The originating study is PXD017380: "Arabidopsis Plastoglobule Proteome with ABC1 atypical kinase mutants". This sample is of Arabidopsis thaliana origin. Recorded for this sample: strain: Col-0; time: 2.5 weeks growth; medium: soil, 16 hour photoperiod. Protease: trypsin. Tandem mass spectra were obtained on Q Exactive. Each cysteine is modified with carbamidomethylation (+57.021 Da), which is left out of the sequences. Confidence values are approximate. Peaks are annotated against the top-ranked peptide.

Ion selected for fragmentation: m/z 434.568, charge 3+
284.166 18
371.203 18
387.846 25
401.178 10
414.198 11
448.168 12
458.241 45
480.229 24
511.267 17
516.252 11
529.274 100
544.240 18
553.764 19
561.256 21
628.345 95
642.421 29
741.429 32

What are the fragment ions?
529.274 [y5], 628.345 [y6], 458.241 [y4], 741.429 [y7], 561.256 [b5], 544.240 [b5-NH3], 371.203 [y3], 511.267 [y5-H2O], 414.198 [b4]

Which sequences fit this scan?
  LNADFLVASSHK 99%